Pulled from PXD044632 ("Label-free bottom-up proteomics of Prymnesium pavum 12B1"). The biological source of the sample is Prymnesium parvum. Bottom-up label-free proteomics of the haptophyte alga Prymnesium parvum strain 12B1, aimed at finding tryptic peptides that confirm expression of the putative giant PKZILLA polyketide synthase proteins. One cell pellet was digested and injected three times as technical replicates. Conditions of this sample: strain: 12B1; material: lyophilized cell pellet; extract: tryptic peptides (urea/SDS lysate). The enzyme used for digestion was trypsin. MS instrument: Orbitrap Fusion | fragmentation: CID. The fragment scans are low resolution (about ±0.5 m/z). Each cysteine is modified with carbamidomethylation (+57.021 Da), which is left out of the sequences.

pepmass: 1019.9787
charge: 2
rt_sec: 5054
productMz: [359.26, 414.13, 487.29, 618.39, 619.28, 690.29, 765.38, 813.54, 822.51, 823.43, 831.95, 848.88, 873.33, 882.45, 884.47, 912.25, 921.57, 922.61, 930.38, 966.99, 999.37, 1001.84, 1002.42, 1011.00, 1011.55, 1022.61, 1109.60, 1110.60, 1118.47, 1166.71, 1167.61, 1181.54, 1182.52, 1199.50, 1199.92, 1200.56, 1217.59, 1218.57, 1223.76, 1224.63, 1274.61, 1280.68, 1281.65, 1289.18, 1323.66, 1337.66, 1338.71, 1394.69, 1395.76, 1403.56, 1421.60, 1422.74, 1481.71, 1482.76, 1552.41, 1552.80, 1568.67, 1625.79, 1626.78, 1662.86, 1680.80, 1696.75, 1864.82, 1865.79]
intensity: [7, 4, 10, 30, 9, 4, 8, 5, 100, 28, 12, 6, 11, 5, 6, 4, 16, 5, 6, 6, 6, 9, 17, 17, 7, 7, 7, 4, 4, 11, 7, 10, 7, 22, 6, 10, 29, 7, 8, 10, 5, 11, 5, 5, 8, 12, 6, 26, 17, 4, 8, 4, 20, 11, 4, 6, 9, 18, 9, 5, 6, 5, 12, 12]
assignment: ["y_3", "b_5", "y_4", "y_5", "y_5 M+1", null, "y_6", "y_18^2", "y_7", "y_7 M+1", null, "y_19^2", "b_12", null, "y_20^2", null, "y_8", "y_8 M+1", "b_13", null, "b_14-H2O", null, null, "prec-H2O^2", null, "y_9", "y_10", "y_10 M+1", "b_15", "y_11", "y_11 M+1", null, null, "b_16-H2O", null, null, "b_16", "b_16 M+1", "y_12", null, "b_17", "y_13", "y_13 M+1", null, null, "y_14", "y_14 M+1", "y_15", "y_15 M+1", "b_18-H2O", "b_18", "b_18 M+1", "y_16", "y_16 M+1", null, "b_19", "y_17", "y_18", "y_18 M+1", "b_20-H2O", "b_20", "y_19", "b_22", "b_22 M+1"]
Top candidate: AAEAAGSSGGGGGSTVGFMQALR - firm, 99%
Modifications: none; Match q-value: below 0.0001; Source protein: Major facilitator superfamily (MFS) profile domain-containing protein (AB1Y20_020884, A0AB34JYI1); Protein positions: 225-247; Measured neutral mass: 2037.943 Da; Residues whose order the peaks leave open: A1-E3, A21-L22